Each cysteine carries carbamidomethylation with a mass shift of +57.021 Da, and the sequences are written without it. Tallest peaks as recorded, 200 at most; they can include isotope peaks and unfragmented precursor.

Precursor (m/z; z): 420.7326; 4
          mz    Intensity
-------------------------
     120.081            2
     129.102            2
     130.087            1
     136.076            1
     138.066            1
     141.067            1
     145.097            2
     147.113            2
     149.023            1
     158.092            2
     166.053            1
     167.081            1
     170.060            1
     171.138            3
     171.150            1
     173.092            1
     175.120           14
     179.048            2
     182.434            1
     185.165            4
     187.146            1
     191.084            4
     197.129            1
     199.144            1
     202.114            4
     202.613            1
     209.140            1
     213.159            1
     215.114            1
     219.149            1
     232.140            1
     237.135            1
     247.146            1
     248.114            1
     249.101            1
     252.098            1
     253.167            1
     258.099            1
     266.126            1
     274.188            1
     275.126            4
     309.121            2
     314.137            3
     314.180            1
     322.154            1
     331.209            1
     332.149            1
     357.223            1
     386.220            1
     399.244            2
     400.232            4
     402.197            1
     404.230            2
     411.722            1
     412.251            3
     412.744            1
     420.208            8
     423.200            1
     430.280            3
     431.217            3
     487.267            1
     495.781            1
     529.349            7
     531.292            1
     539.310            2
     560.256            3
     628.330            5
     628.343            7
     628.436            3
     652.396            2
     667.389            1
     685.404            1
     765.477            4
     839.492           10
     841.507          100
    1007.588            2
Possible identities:
1. HHGVEINGAHVVVVGR (99%)
Mods: none
Calculated monoisotopic mass: 1678.9016 Da
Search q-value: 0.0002
Protein match: Bifunctional protein FolD (folD, A0ABY3YZT5)
Observed mass: 1678.901 Da
Order not fixed by the main ion series: N7-A9, H10-V11
Assigned peaks:
mz,ion
175.120,y1
232.140,y2
331.209,y3
430.280,y4
529.349,y5
765.477,y7
1007.588,y10
275.126,b2
138.066,b2++
332.149,b3
431.217,b4
560.256,b5
158.092,y1-NH3
215.114,y2-NH3
314.180,y3-NH3
495.781,y10-NH3++
314.137,b3-H2O
266.126,internal GAH
423.200,internal HGVE

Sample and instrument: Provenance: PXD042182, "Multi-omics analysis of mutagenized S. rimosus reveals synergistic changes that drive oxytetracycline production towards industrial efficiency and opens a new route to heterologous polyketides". The sample is from Streptomyces rimosus subsp. rimosus. Sample conditions: material: cells. Peptides were generated by digestion with trypsin. What were the spectra measured on? Q Exactive HF. Processing: isotope clusters collapsed and converted to charge 1; other peaks left as measured.